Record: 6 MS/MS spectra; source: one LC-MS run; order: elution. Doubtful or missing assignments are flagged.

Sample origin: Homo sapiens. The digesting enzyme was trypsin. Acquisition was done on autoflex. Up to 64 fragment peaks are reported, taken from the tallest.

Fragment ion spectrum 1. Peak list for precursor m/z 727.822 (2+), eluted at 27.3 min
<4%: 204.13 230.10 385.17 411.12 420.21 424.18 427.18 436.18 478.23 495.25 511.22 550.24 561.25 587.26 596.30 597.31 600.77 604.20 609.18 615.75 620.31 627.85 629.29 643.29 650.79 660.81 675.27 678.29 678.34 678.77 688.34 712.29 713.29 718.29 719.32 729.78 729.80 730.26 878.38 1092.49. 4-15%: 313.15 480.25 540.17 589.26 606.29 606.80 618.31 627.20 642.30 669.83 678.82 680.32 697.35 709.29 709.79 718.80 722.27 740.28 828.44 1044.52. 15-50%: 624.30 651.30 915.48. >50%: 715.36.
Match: GSS(+79.97)VESLPPTSEGK
Estimated probability: 0.75
Alternative assignments: GS(+79.97)SVESLPPTSEGK, probability 0.25
Too few site-determining ions to place the modification firmly.
Ion assignments (best match):
  204.13 y2
  313.15 b4-H3PO4
  411.12 b4
  420.21 y4
  540.17 b5
  606.80 y12-H3PO4++
  609.18 b6-H2O
  618.31 y6
  627.20 b6
  642.30 b7-H3PO4
  678.82 parent-H3PO4++
  697.35 y7-H2O
  712.29 a7
  715.36 y7
  722.27 b7-H2O
  740.28 b7
  828.44 y8
  915.48 y9
  1044.52 y10

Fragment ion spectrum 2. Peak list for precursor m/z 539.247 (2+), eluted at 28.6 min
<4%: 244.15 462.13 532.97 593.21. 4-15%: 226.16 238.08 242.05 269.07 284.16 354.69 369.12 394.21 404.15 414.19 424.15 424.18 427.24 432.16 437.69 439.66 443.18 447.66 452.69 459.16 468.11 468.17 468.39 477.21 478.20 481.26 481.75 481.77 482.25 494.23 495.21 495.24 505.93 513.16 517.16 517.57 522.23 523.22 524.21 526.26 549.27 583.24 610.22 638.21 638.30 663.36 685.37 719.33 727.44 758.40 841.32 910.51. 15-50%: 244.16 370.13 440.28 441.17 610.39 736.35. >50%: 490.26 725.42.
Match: S(+79.97)GQDAVPVPK
Estimated probability: 0.99
Alternative assignments: none
Ion assignments:
  226.16 y2-H2O
  244.16 y2
  370.13 b4-H3PO4
  427.24 y8++
  440.28 y4
  441.17 b5-H3PO4
  468.11 b4
  490.26 parent-H3PO4++
  610.22 a6
  610.39 y6
  638.21 b6
  725.42 y7
  736.35 b8-H3PO4
  910.51 y9

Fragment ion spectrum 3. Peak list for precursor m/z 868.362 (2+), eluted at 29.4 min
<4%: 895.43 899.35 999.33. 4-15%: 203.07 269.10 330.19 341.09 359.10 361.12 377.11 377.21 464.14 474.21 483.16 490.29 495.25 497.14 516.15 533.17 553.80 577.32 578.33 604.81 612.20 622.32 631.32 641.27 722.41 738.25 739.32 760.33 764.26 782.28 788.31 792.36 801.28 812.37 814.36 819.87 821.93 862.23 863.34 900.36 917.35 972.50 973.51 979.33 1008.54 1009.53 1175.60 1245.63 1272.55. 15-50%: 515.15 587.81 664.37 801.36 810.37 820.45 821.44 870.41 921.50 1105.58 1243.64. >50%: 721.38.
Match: ESC(+57.02)SS(+79.97)PSTVGSSLTTR
Estimated probability: 0.99
Alternative assignments: none
Ion assignments:
  359.10 b3-H2O
  377.11 b3
  377.21 y3
  464.14 b4
  490.29 y4
  533.17 b5-H3PO4
  577.32 y5
  587.81 y12-H3PO4++
  631.32 y13-H3PO4++
  664.37 y6
  721.38 y7
  760.33 y14++
  820.45 y8
  917.35 b9-H3PO4
  921.50 y9
  1008.54 y10
  1105.58 y11

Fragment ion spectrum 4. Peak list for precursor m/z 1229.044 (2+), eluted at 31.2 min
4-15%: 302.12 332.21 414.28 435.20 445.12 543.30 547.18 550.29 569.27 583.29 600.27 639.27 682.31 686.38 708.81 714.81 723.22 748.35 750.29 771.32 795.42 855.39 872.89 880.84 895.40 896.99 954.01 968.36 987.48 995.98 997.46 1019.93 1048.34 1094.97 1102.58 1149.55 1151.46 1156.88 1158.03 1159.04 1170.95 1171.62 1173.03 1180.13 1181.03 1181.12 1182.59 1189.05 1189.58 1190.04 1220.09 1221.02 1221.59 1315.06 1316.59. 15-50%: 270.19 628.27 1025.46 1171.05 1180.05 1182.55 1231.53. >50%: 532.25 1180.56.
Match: ANEAGGQVGPEAPRPPETS(+79.97)PEMR
Estimated probability: 0.55
Alternative assignments: none
Ion assignments:
  435.20 y3
  532.25 y4
  628.27 b7
  987.48 y19-H3PO4++
  1025.46 y9-H3PO4
  1180.05 parent-H3PO4++
  1180.56 parent-H3PO4++ isotope

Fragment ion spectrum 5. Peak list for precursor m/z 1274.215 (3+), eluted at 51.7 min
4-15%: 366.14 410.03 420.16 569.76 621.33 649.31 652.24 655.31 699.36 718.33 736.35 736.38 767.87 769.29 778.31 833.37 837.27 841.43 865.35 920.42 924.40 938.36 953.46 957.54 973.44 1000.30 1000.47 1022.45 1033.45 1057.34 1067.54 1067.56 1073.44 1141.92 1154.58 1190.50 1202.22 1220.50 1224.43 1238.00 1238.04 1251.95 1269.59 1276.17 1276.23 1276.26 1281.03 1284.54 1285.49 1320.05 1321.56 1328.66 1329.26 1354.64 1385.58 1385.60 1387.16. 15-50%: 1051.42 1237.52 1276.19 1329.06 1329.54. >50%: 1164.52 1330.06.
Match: LPQS(+79.97)GSQSSVIPSPPEDDEEEDNDEPLLSGSGDVSK
Estimated probability: 0.25
Alternative assignments: LPQSGS(+79.97)QSSVIPSPPEDDEEEDNDEPLLSGSGDVSK, probability 0.20; LPQSGSQS(+79.97)SVIPSPPEDDEEEDNDEPLLSGSGDVSK, probability 0.10
Too few site-determining ions to place the modification firmly.
Ion assignments (best match):
  649.31 y7
  718.33 y8-H2O
  736.35 y8
  778.31 b7
  865.35 b8
  953.46 b10-H3PO4
  1033.45 b10-H2O
  1051.42 b10
  1164.52 b11
  1320.05 y25-H2O++
  1329.06 y25++
  1385.60 y26++

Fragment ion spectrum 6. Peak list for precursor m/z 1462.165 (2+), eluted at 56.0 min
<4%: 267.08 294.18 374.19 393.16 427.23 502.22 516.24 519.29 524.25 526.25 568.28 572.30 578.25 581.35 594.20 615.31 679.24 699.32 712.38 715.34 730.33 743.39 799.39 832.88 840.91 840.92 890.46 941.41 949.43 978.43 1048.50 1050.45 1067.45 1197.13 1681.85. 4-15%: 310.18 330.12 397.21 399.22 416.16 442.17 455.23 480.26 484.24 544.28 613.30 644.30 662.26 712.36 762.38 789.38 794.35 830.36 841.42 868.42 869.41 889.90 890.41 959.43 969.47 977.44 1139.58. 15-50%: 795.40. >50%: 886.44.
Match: NMTSPIADFPAPPPYSAVT(+79.97)PPPDAFSR
Estimated probability: 0.90
Alternative assignments: none
Ion assignments:
  397.21 PIAD internal
  399.22 TSPI internal
  416.16 b4-H2O
  455.23 PPPY internal
  480.26 y4
  544.28 PIADF internal
  578.25 y5-NH3
  613.30 PPPYSA internal
  615.31 PPYSAV internal
  644.30 b6
  715.34 b7
  789.38 y7
  830.36 b8
  832.88 y15-NH3++
  840.92 y16-H3PO4++
  868.42 y8-H2O
  869.41 y8-NH3
  886.44 y8
  889.90 y16++
  949.43 a9
  959.43 b9-H2O
  969.47 y9-H3PO4
  977.44 b9
  1050.45 y9-NH3
  1067.45 y9
  1139.58 y11-H3PO4